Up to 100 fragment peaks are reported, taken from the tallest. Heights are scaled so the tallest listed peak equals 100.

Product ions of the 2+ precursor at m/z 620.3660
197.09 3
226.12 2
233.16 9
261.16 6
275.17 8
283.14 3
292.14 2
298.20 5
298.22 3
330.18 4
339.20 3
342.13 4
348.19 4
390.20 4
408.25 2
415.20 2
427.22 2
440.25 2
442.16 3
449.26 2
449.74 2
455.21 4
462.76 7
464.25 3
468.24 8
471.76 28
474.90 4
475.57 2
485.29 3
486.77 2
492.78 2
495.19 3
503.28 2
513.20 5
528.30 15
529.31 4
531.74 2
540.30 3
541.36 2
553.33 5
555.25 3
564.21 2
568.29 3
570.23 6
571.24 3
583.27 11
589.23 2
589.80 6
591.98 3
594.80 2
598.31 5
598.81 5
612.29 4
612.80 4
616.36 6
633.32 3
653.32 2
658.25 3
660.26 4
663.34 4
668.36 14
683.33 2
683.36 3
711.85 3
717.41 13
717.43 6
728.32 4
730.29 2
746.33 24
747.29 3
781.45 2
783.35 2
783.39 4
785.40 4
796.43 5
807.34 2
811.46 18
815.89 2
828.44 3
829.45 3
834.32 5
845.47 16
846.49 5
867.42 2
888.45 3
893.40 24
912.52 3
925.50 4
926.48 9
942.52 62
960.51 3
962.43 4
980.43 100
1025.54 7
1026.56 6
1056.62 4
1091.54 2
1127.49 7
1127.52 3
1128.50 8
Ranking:
  ALLPQTLLDQK	very high, 99%
Modifications: none | Chemical formula: C56H98N14O17 | Bond coverage: 8 of 10 | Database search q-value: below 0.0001 | Measured neutral mass: 1238.717 Da | Cleavage: one end was not made by the enzyme | Order not shown by the fragments: A1-L2, Q10-K11
Peak identities: y8 942.52, y8^2 471.76, y7 845.47, y9^2 528.30, internal-PQTLLD 668.36, y6 717.41, y2 275.17, y8-H2O^2 462.76, y5 616.36, internal-PQTLL 553.33, b3 298.20, y3 390.20, y8-NH3 925.50, y7-NH3 M+1 829.45, internal-LPQ 339.20, y7-NH3 828.44, y4 503.28

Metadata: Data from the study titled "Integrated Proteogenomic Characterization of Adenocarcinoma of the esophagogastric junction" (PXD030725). The sample material stems from Homo sapiens. Conditions of this sample: material: esophagogastric junction tissue. The protease here was trypsin. Spectrometer: autoflex.